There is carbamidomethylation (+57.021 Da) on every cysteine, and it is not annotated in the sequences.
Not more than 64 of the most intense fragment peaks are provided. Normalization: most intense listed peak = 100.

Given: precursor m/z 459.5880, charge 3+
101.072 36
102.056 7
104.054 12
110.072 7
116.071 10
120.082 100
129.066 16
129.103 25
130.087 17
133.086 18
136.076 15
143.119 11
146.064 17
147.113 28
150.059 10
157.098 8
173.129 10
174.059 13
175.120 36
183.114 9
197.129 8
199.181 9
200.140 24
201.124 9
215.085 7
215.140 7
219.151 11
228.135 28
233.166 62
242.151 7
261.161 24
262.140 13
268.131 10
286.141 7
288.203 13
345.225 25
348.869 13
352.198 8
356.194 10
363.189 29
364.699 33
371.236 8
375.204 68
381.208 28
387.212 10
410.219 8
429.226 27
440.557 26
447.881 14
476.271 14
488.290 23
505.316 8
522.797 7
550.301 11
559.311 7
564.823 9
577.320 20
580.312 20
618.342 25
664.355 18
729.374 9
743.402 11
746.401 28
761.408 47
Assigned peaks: {"y1": 147.113, "y2": 262.140, "y3": 363.189, "y4": 476.271, "y5": 577.320, "y6": 664.355, "y7": 761.408, "y7^2+": 381.208, "b2": 261.161, "b3": 375.204, "b4": 488.290, "y1-H2O": 129.103, "y1-NH3": 130.087, "y5-H2O": 559.311, "y7-H2O": 743.402, "a2": 233.166, "int. TL-H2O": 197.129, "int. IN-CO": 200.140, "int. TL": 215.140, "int. IN": 228.135, "int. LQ": 242.151, "int. PST-H2O": 268.131, "int. PST": 286.141, "int. NLQ": 356.194, "Q immonium": 101.072, "F immonium": 120.082}
ID: FINLQPSTLTDK
Confidence in the match: 99%
Alternative assignments: none
Chemical formula: C62H101N15O20
Theoretical neutral mass: 1375.7347 Da
Matched intensity: 55%
Bonds covered: 10 of 11
Protein: Outer mitochondrial transmembrane helix translocase (ATAD1, Q8NBU5)
Protein positions: 154-165
Protein's organism: Homo sapiens
Observed mass: 1375.742 Da

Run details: The sample is from Homo sapiens. Conditions of this sample: material: colorectal tissue, microdissected cells (FFPE); clinical group: adenoma. Proteolytic enzyme: trypsin. These are HCD spectra.